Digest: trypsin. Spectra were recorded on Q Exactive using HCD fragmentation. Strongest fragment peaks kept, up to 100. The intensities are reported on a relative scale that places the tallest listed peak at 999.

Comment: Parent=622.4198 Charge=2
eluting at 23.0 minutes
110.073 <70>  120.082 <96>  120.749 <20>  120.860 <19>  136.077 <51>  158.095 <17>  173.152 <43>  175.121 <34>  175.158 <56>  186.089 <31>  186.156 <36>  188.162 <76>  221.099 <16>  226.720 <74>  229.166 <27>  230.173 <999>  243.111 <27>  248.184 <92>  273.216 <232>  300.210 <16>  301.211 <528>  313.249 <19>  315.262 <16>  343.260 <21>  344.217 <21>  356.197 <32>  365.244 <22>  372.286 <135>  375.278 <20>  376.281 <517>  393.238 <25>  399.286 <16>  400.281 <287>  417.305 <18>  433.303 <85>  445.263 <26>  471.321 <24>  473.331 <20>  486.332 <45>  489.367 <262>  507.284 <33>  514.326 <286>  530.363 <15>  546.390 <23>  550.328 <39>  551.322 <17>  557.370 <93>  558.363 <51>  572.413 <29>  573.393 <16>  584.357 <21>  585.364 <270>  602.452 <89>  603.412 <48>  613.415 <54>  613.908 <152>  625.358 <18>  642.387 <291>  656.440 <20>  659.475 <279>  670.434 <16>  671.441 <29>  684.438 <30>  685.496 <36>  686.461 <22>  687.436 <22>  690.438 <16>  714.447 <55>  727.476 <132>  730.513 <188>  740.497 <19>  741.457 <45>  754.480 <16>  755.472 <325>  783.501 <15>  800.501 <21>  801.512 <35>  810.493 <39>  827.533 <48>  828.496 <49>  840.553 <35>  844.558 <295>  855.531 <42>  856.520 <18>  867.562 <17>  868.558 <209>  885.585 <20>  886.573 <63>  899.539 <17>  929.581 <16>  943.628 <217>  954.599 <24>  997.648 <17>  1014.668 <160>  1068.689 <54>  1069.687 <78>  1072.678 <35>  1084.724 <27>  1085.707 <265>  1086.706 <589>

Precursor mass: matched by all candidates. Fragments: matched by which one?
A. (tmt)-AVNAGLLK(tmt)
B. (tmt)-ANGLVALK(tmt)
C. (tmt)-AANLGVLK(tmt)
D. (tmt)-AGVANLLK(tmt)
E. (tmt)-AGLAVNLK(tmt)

Choice A, (tmt)-AVNAGLLK(tmt). In terms of matched b and y ions, the counts are 14 for A, 9 for B, 6 for C, 9 for D and 9 for E.

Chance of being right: 0.99
Interpreted peaks:
230.173 cleaved tag
301.211 b1
376.281 y1
755.472 b6
844.558 y6
642.387 b5
400.281 b2
514.326 b3
659.475 y4
585.364 b4
489.367 y2
273.216 a1
943.628 y7
868.558 b7
730.513 y5
613.908 precursor-NH3++
372.286 a2
727.476 a6
557.370 a4
602.452 y3
613.415 precursor-H2O++
827.533 y6-NH3
486.332 a3
840.553 a7
356.197 internal NAGL
186.089 internal NA
243.111 internal NAG
625.358 b5-NH3
158.095 internal NA-CO